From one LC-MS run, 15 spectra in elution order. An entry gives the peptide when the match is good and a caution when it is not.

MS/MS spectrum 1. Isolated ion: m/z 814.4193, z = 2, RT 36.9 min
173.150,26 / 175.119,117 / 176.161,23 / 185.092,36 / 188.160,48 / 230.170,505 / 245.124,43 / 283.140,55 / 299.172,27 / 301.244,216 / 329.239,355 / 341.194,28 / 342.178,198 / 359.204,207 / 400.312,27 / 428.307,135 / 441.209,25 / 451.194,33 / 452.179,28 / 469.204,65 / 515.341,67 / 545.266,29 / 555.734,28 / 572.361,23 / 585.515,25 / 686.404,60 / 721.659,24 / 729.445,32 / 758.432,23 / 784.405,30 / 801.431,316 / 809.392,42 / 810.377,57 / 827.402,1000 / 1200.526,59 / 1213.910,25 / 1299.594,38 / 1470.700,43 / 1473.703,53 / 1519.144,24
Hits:
1) (+229.16)-VVSGNDPANGEPSR (confidence 0.99)
Formula: C64[13C]4H111N20[15N]O25
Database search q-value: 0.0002
Taxon: Mus musculus
Cleavage: one end was not made by the enzyme
Peak labels: 175.119: y1 | 359.204: y3 | 545.266: y5 | 827.402: y8 | 1200.526: y12 | 1299.594: y13 | 329.239: b1 | 428.307: b2 | 515.341: b3 | 572.361: b4 | 686.404: b5 | 801.431: b6 | 245.124: y2-NH3 | 341.194: y3-H2O | 342.178: y3-NH3 | 809.392: y8-H2O | 810.377: y8-NH3 | 784.405: b6-NH3 | 301.244: a1 | 400.312: a2 | 185.092: int PS | 283.140: int PAN | 469.204: int PANGE | 230.170: cleaved tag

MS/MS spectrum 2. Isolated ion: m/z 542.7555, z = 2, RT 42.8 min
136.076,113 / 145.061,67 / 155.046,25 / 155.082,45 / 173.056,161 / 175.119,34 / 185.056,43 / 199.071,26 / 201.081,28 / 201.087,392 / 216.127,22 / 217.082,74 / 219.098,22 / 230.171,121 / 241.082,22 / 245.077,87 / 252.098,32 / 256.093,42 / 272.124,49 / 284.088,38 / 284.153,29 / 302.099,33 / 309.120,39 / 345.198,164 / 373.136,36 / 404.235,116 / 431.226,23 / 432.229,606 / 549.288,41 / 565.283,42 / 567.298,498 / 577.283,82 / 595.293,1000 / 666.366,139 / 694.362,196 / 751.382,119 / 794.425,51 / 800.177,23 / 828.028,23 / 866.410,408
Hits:
1) (+229.16)-DSYVGDEA (confidence 0.99)
Formula: C43[13C]4H70N9[15N]O19
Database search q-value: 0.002
Cleavage: one end was not made by the enzyme
Peak labels: 219.098: y2 | 345.198: b1 | 432.229: b2 | 595.293: b3 | 694.362: b4 | 751.382: b5 | 866.410: b6 | 201.087: y2-H2O | 373.136: y4-H2O | 577.283: b3-H2O | 404.235: a2 | 567.298: a3 | 666.366: a4 | 145.061: int GD-CO | 173.056: int GD | 217.082: int DE-CO | 245.077: int DE | 272.124: int VGD | 284.088: int GDE-H2O | 302.099: int GDE | 136.076: imm Y | 230.171: cleaved tag

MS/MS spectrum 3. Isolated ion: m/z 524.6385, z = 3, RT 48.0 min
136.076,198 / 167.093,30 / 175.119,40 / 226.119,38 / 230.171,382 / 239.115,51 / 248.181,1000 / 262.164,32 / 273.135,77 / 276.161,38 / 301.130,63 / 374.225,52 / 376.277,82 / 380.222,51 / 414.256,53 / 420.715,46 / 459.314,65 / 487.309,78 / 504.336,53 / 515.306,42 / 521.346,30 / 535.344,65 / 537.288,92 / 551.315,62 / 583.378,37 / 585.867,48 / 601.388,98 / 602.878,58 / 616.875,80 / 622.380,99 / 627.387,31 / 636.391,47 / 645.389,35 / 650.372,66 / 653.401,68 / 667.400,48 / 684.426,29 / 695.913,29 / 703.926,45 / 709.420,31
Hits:
1) (+229.16)-T(-18.01)THYGSLPQK(+229.16) (confidence 0.40)
2) (+229.16)-TT(-18.01)HYGSLPQK(+229.16) (confidence 0.40)
Taxon: Mus musculus
Peak labels (best match): 376.277: y1 | 504.336: y2 | 601.388: y3 | 414.256: b2 | 551.315: b3 | 276.161: b3²⁺ | 487.309: y2-NH3 | 583.378: y3-H2O | 420.715: b6-H2O²⁺ | 136.076: imm Y | 230.171: cleaved tag

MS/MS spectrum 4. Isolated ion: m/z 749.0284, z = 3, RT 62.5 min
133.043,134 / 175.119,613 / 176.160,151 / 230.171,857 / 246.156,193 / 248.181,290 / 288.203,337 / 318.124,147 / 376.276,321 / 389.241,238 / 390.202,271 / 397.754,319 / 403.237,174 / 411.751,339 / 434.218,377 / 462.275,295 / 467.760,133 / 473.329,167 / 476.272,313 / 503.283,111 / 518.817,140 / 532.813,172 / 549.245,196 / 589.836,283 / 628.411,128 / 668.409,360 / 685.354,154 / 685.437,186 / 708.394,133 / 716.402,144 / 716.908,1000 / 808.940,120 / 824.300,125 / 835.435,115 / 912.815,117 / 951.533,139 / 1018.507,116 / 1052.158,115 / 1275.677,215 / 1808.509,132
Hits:
1) (+229.16)-RWLHEINQNC(+57.02)DDVC(+57.02)R isolated at M+1 (confidence 0.99)
Formula: C90[13C]4H147N30[15N]O29S2
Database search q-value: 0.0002
Taxon: Mus musculus
Peak labels: 175.119: y1 | 434.218: y3 | 549.245: y4 | 824.300: y6 | 685.437: b3 | 411.751: b4²⁺ | 951.533: b5 | 476.272: b5²⁺ | 532.813: b6²⁺ | 589.836: b7²⁺ | 318.124: y2-NH3 | 668.409: b3-NH3 | 403.237: b4-NH3²⁺ | 467.760: b5-NH3²⁺ | 133.043: imm C(cam) | 230.171: cleaved tag

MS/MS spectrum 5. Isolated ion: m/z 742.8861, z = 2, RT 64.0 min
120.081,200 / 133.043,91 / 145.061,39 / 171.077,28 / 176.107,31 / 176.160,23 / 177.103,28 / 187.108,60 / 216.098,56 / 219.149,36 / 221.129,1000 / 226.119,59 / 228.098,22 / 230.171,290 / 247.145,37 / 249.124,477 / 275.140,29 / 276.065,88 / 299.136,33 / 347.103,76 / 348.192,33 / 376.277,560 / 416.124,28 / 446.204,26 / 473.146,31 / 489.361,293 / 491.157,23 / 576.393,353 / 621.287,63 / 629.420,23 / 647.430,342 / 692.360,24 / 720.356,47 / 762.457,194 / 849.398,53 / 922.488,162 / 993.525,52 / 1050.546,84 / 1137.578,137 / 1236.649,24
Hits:
1) TFVSGAC(+57.02)DASIK(+229.16) (confidence 0.99)
Formula: C61[13C]4H106N15[15N]O21S
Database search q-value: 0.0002
Taxon: Mus musculus
Peak labels: 376.277: y1 | 489.361: y2 | 576.393: y3 | 647.430: y4 | 762.457: y5 | 922.488: y6 | 993.525: y7 | 1050.546: y8 | 1137.578: y9 | 1236.649: y10 | 692.360: y11²⁺ | 249.124: b2 | 348.192: b3 | 629.420: y4-H2O | 221.129: a2 | 145.061: int SG | 187.108: int VS | 216.098: int SGA | 219.149: int FV-CO | 247.145: int FV | 276.065: int C(+57.02)D | 347.103: int AC(+57.02)D | 120.081: imm F | 133.043: imm C(cam) | 230.171: cleaved tag

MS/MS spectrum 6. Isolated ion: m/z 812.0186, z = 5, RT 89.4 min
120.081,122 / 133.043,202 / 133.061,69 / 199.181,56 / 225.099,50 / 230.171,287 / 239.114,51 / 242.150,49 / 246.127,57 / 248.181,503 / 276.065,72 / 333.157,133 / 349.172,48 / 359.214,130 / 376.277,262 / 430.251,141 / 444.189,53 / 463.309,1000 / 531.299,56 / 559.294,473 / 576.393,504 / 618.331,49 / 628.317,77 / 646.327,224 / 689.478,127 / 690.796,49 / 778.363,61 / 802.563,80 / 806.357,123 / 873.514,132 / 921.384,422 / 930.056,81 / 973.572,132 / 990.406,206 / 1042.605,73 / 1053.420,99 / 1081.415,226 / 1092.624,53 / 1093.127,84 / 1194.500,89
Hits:
1) (+229.16)-EAESC(+57.02)DC(+57.02)LQGFQLTHSLGGGTGSGM(+15.99)GTLLISK(+229.16)IR isolated at M+1 (confidence 0.55)
Peak labels: 359.214: b1 | 430.251: b2 | 559.294: b3 | 646.327: b4 | 806.357: b5 | 921.384: b6 | 1081.415: b7 | 1194.500: b8 | 628.317: b4-H2O | 531.299: a3 | 618.331: a4 | 778.363: a5 | 1053.420: a7 | 333.157: int QGF | 120.081: imm F | 133.043: imm C(cam) | 230.171: cleaved tag

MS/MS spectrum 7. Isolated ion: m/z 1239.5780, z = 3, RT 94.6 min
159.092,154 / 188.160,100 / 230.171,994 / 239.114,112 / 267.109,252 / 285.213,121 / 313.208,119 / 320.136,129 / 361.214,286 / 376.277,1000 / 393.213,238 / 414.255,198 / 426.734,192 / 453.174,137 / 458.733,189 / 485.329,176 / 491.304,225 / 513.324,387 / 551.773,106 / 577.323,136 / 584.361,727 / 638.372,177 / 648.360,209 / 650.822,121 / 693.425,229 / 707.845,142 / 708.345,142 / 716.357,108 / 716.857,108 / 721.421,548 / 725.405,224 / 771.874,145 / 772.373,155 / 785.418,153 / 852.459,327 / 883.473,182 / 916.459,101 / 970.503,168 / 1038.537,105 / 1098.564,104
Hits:
1) (+229.16)-M(+15.99)TVAHMWFDNQIHEADTTEDQSGTSFDK(+229.16) isolated at M+1 (confidence 0.90)
Formula: C154[13C]8H241N39[15N]2O55S2
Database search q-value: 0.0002
Taxon: Mus musculus
Peak labels: 376.277: y1 | 491.304: y2 | 638.372: y3 | 725.405: y4 | 883.473: y6 | 970.503: y7 | 1098.564: y8 | 577.323: b3 | 648.360: b4 | 785.418: b5 | 393.213: b5²⁺ | 916.459: b6 | 458.733: b6²⁺ | 551.773: b7²⁺ | 414.255: b2-CH4SO | 513.324: b3-CH4SO | 584.361: b4-CH4SO | 721.421: b5-CH4SO | 852.459: b6-CH4SO | 1038.537: b7-CH4SO | 453.174: int HEAD | 159.092: imm W | 230.171: cleaved tag

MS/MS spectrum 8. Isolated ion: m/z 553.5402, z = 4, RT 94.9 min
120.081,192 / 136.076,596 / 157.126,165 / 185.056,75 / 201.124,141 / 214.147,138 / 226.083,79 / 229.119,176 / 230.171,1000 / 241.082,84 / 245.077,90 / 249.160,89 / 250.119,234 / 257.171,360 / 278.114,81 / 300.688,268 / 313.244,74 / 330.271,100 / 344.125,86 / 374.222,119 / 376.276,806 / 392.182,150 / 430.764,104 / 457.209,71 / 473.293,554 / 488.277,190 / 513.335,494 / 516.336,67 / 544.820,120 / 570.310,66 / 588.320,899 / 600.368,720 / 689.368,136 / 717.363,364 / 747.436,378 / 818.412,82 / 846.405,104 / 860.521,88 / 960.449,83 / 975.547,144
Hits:
1) K(+229.16)DDEENYLDLFSHK(+229.16) (confidence 0.98)
Formula: C93[13C]8H153N21[15N]2O32
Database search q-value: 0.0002
Taxon: Mus musculus
Peak labels: 376.276: y1 | 513.335: y2 | 257.171: y2²⁺ | 600.368: y3 | 300.688: y3²⁺ | 747.436: y4 | 374.222: y4²⁺ | 860.521: y5 | 430.764: y5²⁺ | 975.547: y6 | 488.277: y6²⁺ | 544.820: y7²⁺ | 473.293: b2 | 588.320: b3 | 717.363: b4 | 846.405: b5 | 960.449: b6 | 570.310: b3-H2O | 330.271: a1 | 689.368: a4 | 818.412: a5 | 201.124: int LD-CO | 229.119: int LD | 245.077: int DE | 250.119: int NY-CO | 278.114: int NY | 392.182: int YLD | 120.081: imm F | 136.076: imm Y | 230.171: cleaved tag

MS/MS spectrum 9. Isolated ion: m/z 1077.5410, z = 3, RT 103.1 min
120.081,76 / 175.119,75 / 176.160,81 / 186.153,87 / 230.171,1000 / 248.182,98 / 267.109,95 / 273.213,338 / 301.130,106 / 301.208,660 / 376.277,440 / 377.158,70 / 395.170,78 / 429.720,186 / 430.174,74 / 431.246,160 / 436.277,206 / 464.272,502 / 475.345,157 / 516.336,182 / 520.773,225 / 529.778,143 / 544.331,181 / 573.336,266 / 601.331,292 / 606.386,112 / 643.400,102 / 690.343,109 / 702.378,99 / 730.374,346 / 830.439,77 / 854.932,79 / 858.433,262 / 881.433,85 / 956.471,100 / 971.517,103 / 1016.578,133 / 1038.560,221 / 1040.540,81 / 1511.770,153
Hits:
1) (+229.16)-AYHEQLSVAEITNAC(+57.02)FEPANQMVK(+229.16) plus a sodium ion in place of a proton (+21.982 Da), site not determined (confidence 0.40)
Peak labels: 376.277: y1 | 475.345: y2 | 606.386: y3 | 1016.578: y7 | 301.208: b1 | 464.272: b2 | 601.331: b3 | 730.374: b4 | 858.433: b5 | 429.720: b5²⁺ | 971.517: b6 | 529.778: b7²⁺ | 1040.540: b7-H2O | 520.773: b7-H2O²⁺ | 273.213: a1 | 436.277: a2 | 573.336: a3 | 702.378: a4 | 830.439: a5 | 267.109: int HE | 301.130: int YH | 377.158: int HEQ-H2O | 395.170: int HEQ | 430.174: int YHE | 120.081: imm F | 230.171: cleaved tag

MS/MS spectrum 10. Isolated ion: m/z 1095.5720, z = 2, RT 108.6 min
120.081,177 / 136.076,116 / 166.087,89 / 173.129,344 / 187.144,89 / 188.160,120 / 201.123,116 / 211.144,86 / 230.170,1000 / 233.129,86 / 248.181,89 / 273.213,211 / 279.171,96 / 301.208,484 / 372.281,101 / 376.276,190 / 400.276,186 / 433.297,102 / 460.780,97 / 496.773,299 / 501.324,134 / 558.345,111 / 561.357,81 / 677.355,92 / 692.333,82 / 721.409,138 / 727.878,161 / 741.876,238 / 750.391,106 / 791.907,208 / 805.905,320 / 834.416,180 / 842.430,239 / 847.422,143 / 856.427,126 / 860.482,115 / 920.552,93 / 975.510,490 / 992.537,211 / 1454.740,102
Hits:
1) (+229.16)-AVTGYRDPYTEQTISLF (confidence 0.99)
Formula: C97[13C]4H153N22[15N]O31
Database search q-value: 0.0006
Taxon: Mus musculus
Cleavage: one end was not made by the enzyme
Peak labels: 166.087: y1 | 279.171: y2 | 301.208: b1 | 400.276: b2 | 501.324: b3 | 558.345: b4 | 721.409: b5 | 992.537: b7 | 677.355: b10²⁺ | 741.876: b11²⁺ | 805.905: b12²⁺ | 856.427: b13²⁺ | 860.482: b6-NH3 | 975.510: b7-NH3 | 847.422: b13-H2O²⁺ | 273.213: a1 | 372.281: a2 | 173.129: int VT-CO | 201.123: int VT | 120.081: imm F | 136.076: imm Y | 230.170: cleaved tag

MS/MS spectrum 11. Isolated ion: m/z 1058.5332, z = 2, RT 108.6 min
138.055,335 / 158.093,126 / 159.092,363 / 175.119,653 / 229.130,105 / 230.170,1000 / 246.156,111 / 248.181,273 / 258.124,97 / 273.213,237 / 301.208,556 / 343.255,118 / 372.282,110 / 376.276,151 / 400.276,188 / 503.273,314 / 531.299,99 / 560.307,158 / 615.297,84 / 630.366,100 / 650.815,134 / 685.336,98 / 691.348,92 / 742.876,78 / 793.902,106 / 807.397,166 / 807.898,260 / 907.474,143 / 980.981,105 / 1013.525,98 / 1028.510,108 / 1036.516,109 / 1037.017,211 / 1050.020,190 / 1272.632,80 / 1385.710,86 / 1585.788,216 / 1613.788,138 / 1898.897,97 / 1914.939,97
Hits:
1) (+229.16)-AVC(+57.02)MLSNTTAIAEAWAR and a sodium ion in place of a proton (+21.982 Da), position not fixed by the fragments (confidence 0.40)
Peak labels: 175.119: y1 | 246.156: y2 | 503.273: y4 | 301.208: b1 | 400.276: b2 | 560.307: b3 | 691.348: b4 | 1613.788: b13 | 158.093: y1-NH3 | 229.130: y2-NH3 | 273.213: a1 | 372.282: a2 | 1585.788: a13 | 1050.020: precursor-NH3²⁺ | 258.124: int AW | 159.092: imm W | 230.170: cleaved tag

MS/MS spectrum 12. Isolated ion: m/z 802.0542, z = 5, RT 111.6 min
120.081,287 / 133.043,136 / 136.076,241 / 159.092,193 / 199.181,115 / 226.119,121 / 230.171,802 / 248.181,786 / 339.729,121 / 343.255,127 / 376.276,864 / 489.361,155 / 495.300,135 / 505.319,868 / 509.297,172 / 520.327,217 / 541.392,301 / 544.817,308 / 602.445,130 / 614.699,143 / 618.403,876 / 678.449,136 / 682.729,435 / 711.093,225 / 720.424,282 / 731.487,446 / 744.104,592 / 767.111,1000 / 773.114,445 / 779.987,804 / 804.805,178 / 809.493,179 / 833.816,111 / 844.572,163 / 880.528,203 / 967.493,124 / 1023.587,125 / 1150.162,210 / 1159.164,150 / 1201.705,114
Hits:
1) (+229.16)-IVVHMAHALK(+229.16)PGEFGLASIC(+57.02)N(+0.98)GGGGASALLIEK(+229.16) (confidence 0.85)
2) (+229.16)-IVVHMAHALK(+229.16)PGEFGLASIC(+57.02)NGGGGASALLIEK(+229.16) isolated at M+1 (confidence 0.05)
Formula: C171[13C]12H300N43[15N]3O49S2
Taxon: Mus musculus
Peak labels (best match): 376.276: y1 | 505.319: y2 | 618.403: y3 | 731.487: y4 | 844.572: y5 | 343.255: b1 | 541.392: b3 | 678.449: b4 | 339.729: b4²⁺ | 809.493: b5 | 880.528: b6 | 509.297: b7²⁺ | 544.817: b8²⁺ | 1201.705: b9 | 779.987: b10²⁺ | 520.327: b10³⁺ | 614.699: b13³⁺ | 1023.587: b15²⁺ | 682.729: b15³⁺ | 720.424: b16³⁺ | 744.104: b17³⁺ | 1159.164: b18²⁺ | 773.114: b18³⁺ | 1150.162: b18-H2O²⁺ | 120.081: imm F | 133.043: imm C(cam) | 230.171: cleaved tag

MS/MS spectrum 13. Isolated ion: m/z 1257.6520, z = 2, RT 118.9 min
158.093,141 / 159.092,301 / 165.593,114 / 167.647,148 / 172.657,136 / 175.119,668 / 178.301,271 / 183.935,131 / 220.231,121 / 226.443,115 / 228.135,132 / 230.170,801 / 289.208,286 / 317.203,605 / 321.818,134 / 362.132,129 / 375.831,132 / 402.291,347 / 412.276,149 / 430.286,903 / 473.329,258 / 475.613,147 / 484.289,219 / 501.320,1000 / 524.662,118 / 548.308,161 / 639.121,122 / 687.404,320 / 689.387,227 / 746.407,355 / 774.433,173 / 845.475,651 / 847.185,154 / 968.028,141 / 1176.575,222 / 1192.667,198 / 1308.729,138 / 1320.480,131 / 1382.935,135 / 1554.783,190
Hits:
1) (+229.16)-SLAWSADGQTLFAGYTDNLVR (confidence 0.90)
Formula: C110[13C]4H173N28[15N]O35
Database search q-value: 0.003
Taxon: Mus musculus
Cleavage: one end was not made by the enzyme
Peak labels: 175.119: y1 | 1554.783: y14 | 317.203: b1 | 430.286: b2 | 501.320: b3 | 687.404: b4 | 774.433: b5 | 845.475: b6 | 158.093: y1-NH3 | 484.289: y4-NH3 | 412.276: b2-H2O | 289.208: a1 | 402.291: a2 | 473.329: a3 | 228.135: int NL | 159.092: imm W | 230.170: cleaved tag

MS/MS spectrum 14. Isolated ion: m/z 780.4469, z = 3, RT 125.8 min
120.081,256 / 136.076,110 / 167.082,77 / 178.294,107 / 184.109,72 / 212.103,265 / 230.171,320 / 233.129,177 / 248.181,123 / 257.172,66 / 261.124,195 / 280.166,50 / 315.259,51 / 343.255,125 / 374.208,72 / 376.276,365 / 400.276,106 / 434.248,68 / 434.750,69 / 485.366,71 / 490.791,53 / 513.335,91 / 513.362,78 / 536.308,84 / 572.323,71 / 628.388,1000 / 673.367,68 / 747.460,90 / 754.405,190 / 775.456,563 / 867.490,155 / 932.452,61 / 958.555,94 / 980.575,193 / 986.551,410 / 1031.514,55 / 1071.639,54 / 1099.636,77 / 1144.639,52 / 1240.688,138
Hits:
1) (+229.16)-LGLDFPNLPYLID(-18.01)GSHK(+229.16) (confidence 0.45)
2) (+229.16)-LGLDFPNLPYLIDGS(-18.01)HK(+229.16) (confidence 0.40)
Peak labels (best match): 376.276: y1 | 513.335: y2 | 257.172: y2²⁺ | 754.405: y5 | 867.490: y6 | 434.248: y6²⁺ | 980.575: y7 | 490.791: y7²⁺ | 572.323: y8²⁺ | 1240.688: y9 | 343.255: b1 | 400.276: b2 | 513.362: b3 | 628.388: b4 | 775.456: b5 | 986.551: b7 | 1099.636: b8 | 315.259: a1 | 485.366: a3 | 747.460: a5 | 958.555: a7 | 1071.639: a8 | 184.109: int PN-CO | 212.103: int PN | 233.129: int PY-CO | 261.124: int PY | 374.208: int LPY | 120.081: imm F | 136.076: imm Y | 230.171: cleaved tag | 434.750: y6²⁺ iso1

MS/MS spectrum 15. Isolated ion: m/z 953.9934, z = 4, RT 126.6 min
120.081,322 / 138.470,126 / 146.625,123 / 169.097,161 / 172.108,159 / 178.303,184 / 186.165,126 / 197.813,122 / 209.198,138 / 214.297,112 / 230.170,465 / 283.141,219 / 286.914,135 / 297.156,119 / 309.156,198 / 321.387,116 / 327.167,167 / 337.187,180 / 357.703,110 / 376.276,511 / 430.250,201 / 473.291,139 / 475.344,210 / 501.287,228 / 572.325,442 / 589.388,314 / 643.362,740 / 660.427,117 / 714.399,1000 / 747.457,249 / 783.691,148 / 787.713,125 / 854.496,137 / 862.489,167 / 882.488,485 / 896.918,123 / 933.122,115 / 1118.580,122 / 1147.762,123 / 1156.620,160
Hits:
1) (+229.16)-AEAAAAPAPAAGPGQMSFTFASPTQVFFDSANVK(+229.16) (confidence 0.90)
Formula: C167[13C]8H264N40[15N]2O51S
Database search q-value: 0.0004
Taxon: Mus musculus
Cleavage: one end was not made by the enzyme
Peak labels: 376.276: y1 | 475.344: y2 | 589.388: y3 | 660.427: y4 | 747.457: y5 | 862.489: y6 | 1156.620: y8 | 430.250: b2 | 501.287: b3 | 572.325: b4 | 643.362: b5 | 714.399: b6 | 882.488: b8 | 473.291: a3 | 854.496: a8 | 169.097: int AP | 283.141: int PGQ | 297.156: int PAAG | 309.156: int PTQ-H2O | 327.167: int PTQ | 337.187: int APAP | 120.081: imm F | 230.170: cleaved tag

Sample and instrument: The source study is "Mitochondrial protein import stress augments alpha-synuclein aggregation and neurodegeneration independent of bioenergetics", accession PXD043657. The material is from Mus musculus. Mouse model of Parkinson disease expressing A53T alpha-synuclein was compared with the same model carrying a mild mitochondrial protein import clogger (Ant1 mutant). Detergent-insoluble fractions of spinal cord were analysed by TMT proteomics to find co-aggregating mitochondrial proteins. Conditions of this sample: material: spinal cord, Triton X-100 insoluble fraction; extract: 0.5% Triton X-100 insoluble fraction. Proteins were subjected to digestion with trypsin. Instrument | Orbitrap Fusion Lumos.